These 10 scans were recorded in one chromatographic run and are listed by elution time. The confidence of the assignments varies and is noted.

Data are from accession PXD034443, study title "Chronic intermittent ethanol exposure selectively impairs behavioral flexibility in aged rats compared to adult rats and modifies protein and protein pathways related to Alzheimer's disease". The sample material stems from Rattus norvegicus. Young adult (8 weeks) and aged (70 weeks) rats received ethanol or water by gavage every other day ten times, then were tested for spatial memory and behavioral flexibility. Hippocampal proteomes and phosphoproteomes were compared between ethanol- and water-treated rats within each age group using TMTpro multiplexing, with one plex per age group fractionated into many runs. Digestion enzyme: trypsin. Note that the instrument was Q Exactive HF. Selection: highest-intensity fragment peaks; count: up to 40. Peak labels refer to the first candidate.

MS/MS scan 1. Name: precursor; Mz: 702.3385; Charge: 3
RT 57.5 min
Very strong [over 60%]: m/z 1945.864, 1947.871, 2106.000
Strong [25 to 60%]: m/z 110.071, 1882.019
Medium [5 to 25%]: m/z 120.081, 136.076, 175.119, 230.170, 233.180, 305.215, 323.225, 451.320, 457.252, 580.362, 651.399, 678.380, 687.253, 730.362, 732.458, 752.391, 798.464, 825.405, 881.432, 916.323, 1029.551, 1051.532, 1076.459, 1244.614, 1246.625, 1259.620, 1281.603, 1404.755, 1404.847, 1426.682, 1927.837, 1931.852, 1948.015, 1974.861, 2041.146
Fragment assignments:
y1 +R 175.12
y4 +PQG 457.25
y6 +WS 730.36
y9 +VTV 1029.55
b6 1076.46
immonium Y 136.08
tag ion 305.22
Match: [TMTpro]-NQYDNDVTVWSPQGR with a sodium ion in place of a proton (+21.982 Da) (unlocalised) [uncertain]
Observed mass: 2103.994 Da

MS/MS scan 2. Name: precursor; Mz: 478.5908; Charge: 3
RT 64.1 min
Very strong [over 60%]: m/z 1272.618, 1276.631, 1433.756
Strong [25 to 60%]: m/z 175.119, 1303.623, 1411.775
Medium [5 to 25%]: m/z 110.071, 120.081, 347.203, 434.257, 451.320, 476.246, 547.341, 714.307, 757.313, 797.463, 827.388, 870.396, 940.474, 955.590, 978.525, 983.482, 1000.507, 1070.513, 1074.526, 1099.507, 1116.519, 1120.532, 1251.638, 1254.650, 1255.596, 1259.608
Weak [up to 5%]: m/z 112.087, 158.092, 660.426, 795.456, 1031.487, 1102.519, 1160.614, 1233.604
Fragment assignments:
y1 +R 175.12
y3 +TA 347.20
y4 +E 476.25
y8 1000.51
b1 +[TMTpro]-E 434.26
b2 +L 547.34
b3 +I 660.43
y1-17 158.09
y6-17 757.31
y7-17 870.40
y8-17 983.48
precursor 1433.76
immonium R-17 112.09
immonium F 120.08
Match: [TMTpro]-ELIFEETAR and a sodium ion in place of a proton (+21.982 Da), position not fixed by the fragments [probable]
Protein match: Mitogen-activated protein kinase 1 (Mapk1, P63086); Residues: 343-351; Species: Rattus norvegicus; Observed mass: 1432.751 Da

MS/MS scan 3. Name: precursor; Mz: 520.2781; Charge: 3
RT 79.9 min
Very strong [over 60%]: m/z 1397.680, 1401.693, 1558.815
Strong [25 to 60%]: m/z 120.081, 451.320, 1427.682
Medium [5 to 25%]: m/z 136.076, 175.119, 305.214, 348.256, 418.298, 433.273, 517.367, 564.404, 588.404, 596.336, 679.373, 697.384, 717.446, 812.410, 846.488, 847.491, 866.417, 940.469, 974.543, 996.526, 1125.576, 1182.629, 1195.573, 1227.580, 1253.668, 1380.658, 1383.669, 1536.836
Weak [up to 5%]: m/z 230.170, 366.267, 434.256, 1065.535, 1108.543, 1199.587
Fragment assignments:
y1 +R 175.12
y9 974.54
y10 +E[Cation:Na] 1125.58
b1 +[TMTpro]-E 434.26
b8 1182.63
b9 +A 1253.67
y10-17 1108.54
precursor 1558.82
tag ion 305.21
Match: [TMTpro]-EELSNVLAAMR + a sodium ion in place of a proton (+21.982 Da) (site open) [outside chance]
Observed mass: 1557.812 Da

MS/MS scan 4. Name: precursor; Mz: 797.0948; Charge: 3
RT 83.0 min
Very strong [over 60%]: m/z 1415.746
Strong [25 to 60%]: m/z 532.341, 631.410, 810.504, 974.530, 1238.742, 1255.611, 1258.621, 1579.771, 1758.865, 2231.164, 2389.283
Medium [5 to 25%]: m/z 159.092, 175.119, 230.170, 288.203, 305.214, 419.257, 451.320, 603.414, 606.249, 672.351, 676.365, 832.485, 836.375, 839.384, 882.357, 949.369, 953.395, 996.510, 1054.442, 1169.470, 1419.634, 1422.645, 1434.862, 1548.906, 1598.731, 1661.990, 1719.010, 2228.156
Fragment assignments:
y1 +K[TMTpro] 451.32
y4 +PYV 810.50
y13 1758.87
b1 +[TMTpro]-N 419.26
b2 +L 532.34
b3 +V 631.41
b6 +PMD[Cation:Na] 996.51
b12 1579.77
a3 603.41
tag ion 305.21
Match: [TMTpro]-NLVPMDPNGLSDPYVK[TMTpro], carrying a sodium ion in place of a proton (+21.982 Da) at an undetermined site [uncertain]
Observed mass: 2388.263 Da

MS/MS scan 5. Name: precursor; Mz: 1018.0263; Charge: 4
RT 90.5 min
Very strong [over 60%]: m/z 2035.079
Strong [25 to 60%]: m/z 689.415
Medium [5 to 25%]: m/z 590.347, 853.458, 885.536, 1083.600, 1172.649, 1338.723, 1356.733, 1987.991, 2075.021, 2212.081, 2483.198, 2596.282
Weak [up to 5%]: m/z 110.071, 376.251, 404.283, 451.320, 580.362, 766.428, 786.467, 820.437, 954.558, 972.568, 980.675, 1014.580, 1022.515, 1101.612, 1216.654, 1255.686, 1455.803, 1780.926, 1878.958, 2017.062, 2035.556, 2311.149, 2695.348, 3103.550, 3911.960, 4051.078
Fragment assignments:
y1 +K[TMTpro] 451.32
y2 +E 580.36
y4 +GE 766.43
y5 +S 853.46
y16 1987.99
y17 +S 2075.02
y18 +H 2212.08
y19 +V 2311.15
y21 +GD 2483.20
y22 +L 2596.28
y23 +V 2695.35
b1 +[TMTpro]-V 404.28
b3 +AD 590.35
b4 +V 689.42
b5 +P 786.47
b6 +V 885.54
b7 +S 972.57
b8 +E 1101.61
b9 +A 1172.65
b28 3103.55
b7-18 954.56
b8-18 1083.60
b10-18 1255.69
b11-18 1356.73
b12-18 1455.80
immonium H 110.07
Match: [TMTpro]-VADVPVSEATTVLGDVHSPAVEGFVGENISGEEK[TMTpro] and a sodium ion in place of a proton (+21.982 Da), position not fixed by the fragments [probable]
Protein match: Microtubule-associated protein 2 (Map2, P15146); Residues: 380-413; Species: Rattus norvegicus; Observed mass: 4068.076 Da

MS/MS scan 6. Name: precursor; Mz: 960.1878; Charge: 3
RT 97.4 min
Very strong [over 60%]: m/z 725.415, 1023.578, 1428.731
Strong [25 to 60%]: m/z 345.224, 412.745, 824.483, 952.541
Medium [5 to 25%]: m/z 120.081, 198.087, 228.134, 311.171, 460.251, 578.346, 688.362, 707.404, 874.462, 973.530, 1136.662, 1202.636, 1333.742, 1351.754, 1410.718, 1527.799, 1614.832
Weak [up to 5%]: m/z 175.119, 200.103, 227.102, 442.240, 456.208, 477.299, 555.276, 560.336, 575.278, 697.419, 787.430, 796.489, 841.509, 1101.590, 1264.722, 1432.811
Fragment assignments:
y1 +R 175.12
y10 1202.64
y14 1614.83
b7 1023.58
b8 +I 1136.66
b9 +Q 1264.72
Match: [TMTpro]-YVAQLSGIQTQ[Ammonia-loss]ISSLEEQLSQIR [outside chance]
Observed mass: 2877.542 Da

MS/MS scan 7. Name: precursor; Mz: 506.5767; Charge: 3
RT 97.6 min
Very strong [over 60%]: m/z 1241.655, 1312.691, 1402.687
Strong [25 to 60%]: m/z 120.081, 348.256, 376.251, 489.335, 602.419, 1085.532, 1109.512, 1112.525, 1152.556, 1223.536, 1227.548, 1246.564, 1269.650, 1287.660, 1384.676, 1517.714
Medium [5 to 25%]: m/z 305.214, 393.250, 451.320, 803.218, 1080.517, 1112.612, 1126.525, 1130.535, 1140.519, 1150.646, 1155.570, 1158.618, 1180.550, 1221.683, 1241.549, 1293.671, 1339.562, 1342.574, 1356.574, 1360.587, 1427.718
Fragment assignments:
y7 803.22
b1 +[TMTpro]-A 376.25
b2 +L 489.34
b3 +L 602.42
b9 1269.65
b10 +D 1384.68
a1 348.26
a9 1241.66
precursor 1517.71
tag ion 305.21
Match: [TMTpro]-ALLLLC[Carbamidomethyl]GGEDD + a calcium ion in place of two protons (+37.947 Da) (site open) [probable]
Protein match: Annexin A5 (Anxa5, P14668); Residues: 309-319; Species: Rattus norvegicus; Observed mass: 1516.708 Da

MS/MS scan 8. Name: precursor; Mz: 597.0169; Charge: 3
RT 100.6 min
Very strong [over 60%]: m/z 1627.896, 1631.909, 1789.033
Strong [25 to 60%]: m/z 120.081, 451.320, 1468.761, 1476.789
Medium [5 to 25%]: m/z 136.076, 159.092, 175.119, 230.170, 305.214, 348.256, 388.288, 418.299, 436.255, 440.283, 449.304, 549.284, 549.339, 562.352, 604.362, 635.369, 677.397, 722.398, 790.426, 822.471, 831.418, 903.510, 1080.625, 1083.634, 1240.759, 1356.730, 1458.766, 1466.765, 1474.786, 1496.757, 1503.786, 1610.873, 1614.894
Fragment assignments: nothing assigned
Match: unidentified
Observed mass: 1788.029 Da

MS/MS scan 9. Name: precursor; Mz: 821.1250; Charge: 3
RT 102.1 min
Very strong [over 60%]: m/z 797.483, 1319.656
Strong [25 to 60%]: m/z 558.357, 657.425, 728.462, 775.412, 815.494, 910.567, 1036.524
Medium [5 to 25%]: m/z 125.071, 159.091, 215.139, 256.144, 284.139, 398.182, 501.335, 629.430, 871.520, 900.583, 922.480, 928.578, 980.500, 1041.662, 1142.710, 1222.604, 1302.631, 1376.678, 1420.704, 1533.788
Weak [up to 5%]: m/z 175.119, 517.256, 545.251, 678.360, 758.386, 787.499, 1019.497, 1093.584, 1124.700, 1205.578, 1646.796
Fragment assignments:
y1 +R 175.12
y6 678.36
y7 +P 775.41
y8 +F 922.48
y9 +N 1036.52
y10 +W 1222.60
y11 +P 1319.66
y12 +T 1420.70
y13 +I 1533.79
b2 +[TMTpro]-PV 501.34
b3 +G 558.36
b4 +V 657.43
b5 +A 728.46
b6 +S 815.49
b7 +I 928.58
b8 +I 1041.66
b9 +T 1142.71
y7-17 758.39
y9-17 1019.50
y10-17 1205.58
y11-17 1302.63
b6-18 797.48
b7-18 910.57
b9-18 1124.70
a4 629.43
a6 787.50
a7 900.58
int. IT 215.14
int. PW-28 256.14
int. PW 284.14
int. PWN 398.18
int. PWNF 545.25
immonium W 159.09
Match: [TMTpro]-PVGVASIITPWNFPSAMITR [secure]
Modified residues: a TMTpro tag on the N-terminus; Cleavages seen: 14 of 19; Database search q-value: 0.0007; Protein match: Succinate-semialdehyde dehydrogenase, mitochondrial (Aldh5a1, P51650); Residues: 182-201; Species: Rattus norvegicus; Observed mass: 2460.353 Da; Termini: one end was not made by the enzyme

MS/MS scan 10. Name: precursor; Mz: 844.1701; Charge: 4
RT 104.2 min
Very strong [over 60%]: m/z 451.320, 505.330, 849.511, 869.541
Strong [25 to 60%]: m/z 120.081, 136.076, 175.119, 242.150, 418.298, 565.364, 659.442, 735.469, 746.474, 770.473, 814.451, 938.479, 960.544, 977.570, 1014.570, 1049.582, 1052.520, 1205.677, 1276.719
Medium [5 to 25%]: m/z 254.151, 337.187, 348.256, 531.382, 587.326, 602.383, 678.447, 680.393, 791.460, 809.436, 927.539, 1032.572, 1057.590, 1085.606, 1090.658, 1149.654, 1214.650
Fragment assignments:
y1 +R 175.12
b1 +[TMTpro]-I 418.30
b2 +F 565.36
b3 +D 680.39
b4 +E 809.44
b5 +E 938.48
b6 +N 1052.52
immonium F 120.08
Match: [TMTpro]-IFDEENILSELNDPLREEIVNFNC[Trioxidation]R [outside chance]
Observed mass: 3372.651 Da